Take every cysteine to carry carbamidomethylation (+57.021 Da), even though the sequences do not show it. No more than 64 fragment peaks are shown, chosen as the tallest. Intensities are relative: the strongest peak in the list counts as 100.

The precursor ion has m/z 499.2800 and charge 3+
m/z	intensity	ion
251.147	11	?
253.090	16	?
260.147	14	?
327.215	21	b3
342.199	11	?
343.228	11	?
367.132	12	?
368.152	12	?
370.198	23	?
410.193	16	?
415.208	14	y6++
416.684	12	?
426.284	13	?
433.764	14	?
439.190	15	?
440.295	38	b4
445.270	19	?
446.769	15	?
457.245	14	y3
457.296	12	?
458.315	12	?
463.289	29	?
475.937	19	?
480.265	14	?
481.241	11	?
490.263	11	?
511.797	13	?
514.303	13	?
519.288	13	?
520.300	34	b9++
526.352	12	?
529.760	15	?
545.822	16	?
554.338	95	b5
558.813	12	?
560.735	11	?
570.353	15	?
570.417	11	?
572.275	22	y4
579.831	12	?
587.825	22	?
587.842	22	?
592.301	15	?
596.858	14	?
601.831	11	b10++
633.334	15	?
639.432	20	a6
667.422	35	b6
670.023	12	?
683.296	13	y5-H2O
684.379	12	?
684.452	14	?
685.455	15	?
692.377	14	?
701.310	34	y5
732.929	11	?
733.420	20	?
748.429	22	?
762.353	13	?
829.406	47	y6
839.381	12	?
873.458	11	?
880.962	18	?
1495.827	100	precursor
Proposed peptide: RLGLNIKEDYFK
Reliability: confident
PTMs: none; Elemental formula: C69H110N18O19; Calculated monoisotopic mass: 1494.8195 Da; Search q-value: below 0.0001; Neutral mass: 1494.818 Da; Residues the ladder does not order: R1-G3, F11-K12

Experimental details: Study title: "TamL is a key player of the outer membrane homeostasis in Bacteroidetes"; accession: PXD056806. Biological source: Flavobacterium johnsoniae. Recorded for this sample: medium: CYE medium. Protease for the digest: trypsin. Instrument of acquisition: timsTOF Pro.